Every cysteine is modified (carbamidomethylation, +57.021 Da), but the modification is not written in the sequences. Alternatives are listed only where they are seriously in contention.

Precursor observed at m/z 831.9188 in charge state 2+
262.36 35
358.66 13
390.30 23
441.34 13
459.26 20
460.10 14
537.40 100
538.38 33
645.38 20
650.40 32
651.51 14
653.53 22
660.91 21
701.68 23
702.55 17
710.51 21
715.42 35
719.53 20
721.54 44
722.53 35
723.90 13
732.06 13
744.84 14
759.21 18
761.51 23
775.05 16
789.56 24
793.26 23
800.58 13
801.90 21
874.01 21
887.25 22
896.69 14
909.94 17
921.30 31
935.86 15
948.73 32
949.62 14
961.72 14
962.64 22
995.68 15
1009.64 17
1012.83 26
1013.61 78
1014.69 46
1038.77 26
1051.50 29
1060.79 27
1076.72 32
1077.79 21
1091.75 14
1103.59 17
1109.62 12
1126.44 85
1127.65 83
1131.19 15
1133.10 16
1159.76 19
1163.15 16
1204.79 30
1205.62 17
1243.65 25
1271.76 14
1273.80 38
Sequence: (fo)-SELTQQLNALFQDK - 80%
Fragment matches: y2 262.36; y3 390.30; y4 537.40; y5 650.40; y6 721.54; y8 948.73; y9 1076.72; y10 1204.79; y11^2+ 653.53; b4 459.26; b6 715.42; b9 1013.61; b11 1273.80; b4-H2O 441.34; b9-H2O 995.68; b10-NH3 1109.62; a7 800.58; y4 iso1 538.38; y5 iso1 651.51; y8 iso1 949.62; b9 iso1 1014.69; y9 iso1 1077.79; y10 iso1 1205.62

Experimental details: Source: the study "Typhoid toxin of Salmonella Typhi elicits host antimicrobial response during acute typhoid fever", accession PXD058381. Sample origin: Homo sapiens. Plasma proteomics of human participants challenged with wild-type toxigenic or toxin-negative Salmonella Typhi, compared with uninfected baseline samples. The study asks which host proteins are released in response to typhoid toxin during bacteraemia. Conditions of this sample: material: blood plasma, immunodepleted of 14 abundant proteins. The digesting enzyme was trypsin. The mass spectrometer used was LTQ Orbitrap Elite, with CID as the fragmentation method. Fragment tolerance: 0.5 m/z.